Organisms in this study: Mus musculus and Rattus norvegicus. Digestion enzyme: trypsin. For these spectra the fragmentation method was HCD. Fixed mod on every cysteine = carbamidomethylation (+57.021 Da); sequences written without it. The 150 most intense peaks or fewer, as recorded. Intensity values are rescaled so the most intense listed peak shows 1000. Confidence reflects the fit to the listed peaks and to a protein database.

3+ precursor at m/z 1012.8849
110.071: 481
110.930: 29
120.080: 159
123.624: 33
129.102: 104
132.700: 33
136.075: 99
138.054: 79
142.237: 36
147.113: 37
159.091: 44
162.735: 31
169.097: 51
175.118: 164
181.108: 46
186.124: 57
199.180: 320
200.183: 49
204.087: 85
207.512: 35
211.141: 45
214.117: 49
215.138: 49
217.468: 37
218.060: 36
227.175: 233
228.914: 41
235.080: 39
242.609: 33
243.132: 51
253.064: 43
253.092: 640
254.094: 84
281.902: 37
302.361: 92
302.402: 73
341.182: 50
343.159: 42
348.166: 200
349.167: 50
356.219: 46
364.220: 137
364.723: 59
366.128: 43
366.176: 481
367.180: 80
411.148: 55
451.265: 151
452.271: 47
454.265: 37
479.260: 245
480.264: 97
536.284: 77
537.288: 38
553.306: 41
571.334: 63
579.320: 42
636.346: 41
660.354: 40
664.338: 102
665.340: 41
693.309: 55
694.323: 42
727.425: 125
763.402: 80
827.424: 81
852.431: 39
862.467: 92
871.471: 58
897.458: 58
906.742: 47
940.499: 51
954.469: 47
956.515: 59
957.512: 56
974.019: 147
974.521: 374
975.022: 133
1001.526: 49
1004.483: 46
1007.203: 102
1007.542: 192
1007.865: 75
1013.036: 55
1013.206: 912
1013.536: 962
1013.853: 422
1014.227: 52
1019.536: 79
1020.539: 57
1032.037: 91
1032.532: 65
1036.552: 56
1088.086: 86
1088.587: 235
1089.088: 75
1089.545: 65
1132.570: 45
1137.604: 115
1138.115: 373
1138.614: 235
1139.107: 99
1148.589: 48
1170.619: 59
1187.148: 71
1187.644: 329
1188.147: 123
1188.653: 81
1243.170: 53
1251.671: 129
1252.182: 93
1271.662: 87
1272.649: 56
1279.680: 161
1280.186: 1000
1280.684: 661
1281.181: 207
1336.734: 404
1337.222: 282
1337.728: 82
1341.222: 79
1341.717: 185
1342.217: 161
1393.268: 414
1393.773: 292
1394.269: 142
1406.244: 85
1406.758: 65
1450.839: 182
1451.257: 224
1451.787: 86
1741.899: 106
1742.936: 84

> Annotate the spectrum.
175.118 y1, 571.334 y4, 727.425 y5, 364.220 y5(2+), 1036.552 y8, 974.019 y16(2+), 1088.086 y18(2+), 1137.604 y19(2+), 1187.148 y20(2+), 1279.680 y22(2+), 253.092 b2, 366.176 b3, 479.260 b4, 536.284 b5, 664.338 b6, 763.402 b7, 862.467 b8, 1019.536 y8-NH3, 235.080 b2-H2O, 348.166 b3-H2O, 451.265 a4, 636.346 a6, 1007.203 precursor-NH3(3+), 343.159 LDN internal, 356.219 LLE internal, 579.320 PDRPL internal, 110.071 Imm-H, 159.091 Imm-W, 254.094 b2 isotope, 349.167 b3-H2O isotope, 364.723 y5(2+) isotope, 367.180 b3 isotope, 452.271 a4 isotope, 480.264 b4 isotope, 537.288 b5 isotope, 665.340 b6 isotope, 1007.542 precursor-NH3(3+) isotope, 1007.865 precursor-NH3(3+) 2nd isotope, 1020.539 y8-NH3 isotope

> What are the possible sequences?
{"HDLIGQVVLDNLLELAEQPPDRPLWR": "99%"}

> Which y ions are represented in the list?
y1, y4, y5, y8, y16, y18, y19, y20 and y22.